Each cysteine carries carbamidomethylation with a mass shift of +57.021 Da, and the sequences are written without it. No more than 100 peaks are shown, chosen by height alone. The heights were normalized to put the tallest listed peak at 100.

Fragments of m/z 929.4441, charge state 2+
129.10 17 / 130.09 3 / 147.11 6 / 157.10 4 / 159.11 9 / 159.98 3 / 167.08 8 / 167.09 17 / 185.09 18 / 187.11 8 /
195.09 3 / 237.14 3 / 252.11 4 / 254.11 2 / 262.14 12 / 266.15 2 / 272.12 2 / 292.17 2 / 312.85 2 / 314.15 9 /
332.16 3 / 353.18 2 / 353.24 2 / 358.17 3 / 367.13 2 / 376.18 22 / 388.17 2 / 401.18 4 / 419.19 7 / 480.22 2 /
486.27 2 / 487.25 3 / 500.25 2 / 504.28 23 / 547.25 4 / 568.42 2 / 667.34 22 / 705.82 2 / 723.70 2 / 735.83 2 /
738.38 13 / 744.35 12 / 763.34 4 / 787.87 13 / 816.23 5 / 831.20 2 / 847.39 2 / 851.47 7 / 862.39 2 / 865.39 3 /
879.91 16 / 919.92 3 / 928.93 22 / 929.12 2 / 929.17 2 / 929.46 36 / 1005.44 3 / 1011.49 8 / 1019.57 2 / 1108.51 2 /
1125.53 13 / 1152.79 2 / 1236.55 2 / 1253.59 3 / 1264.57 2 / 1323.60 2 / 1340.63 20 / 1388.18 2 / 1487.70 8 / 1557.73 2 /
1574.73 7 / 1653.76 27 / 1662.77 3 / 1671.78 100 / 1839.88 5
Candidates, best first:
1. VSPSFSQNCLAYKNDK: 0.99
Formula: C80H124N22O27S
Calculated mass: 1856.8727 Da
Explained intensity: 75%
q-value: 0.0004
Protein's organism: Homo sapiens
Neutral mass: 1856.874 Da
Stretches of unproven order: none
Peak labels:
ion	m/z
y1-H2O	129.10
y1-NH3	130.09
y1	147.11
int(SP-CO)	157.10
a2	159.11
int(SP-H2O)	167.08
int(SP)	185.09
b2	187.11
int(SPS-H2O)	254.11
y2	262.14
b3-H2O	266.15
int(SPS)	272.12
int(YK)	292.17
int(PSF-H2O)	314.15
int(PSF)	332.16
b4-H2O	353.18
y3-H2O	358.17
y3	376.18
int(NCL)	388.17
int(SPSF)	419.19
y4-H2O	486.27
y4-NH3	487.25
b5-H2O	500.25
y4	504.28
int(PSFSQ)	547.25
y5	667.34
y12-NH3 2+	735.83
y6	738.38
y12 2+	744.35
y13 2+	787.87
b8	847.39
y7	851.47
y15 2+	879.91
y8	1011.49
y9-NH3	1108.51
y9	1125.53
y10-NH3	1236.55
y10	1253.59
y11-NH3	1323.60
y11	1340.63
y12	1487.70
y13	1574.73
y14-H2O	1653.76
y14	1671.78

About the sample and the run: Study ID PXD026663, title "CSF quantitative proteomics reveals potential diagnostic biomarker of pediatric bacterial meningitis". Source species: Homo sapiens. Label-free proteomics of cerebrospinal fluid from children with bacterial meningitis, viral meningitis and non-infected hospital controls. The aim is to find proteins that distinguish bacterial meningitis from the other groups as diagnostic biomarkers. Conditions of this sample: material: cerebrospinal fluid. The protease used was trypsin. The peptides were measured on Q Exactive. Peaks come from MaxQuant's processed lists, in which most multiply charged fragments are given as 1+.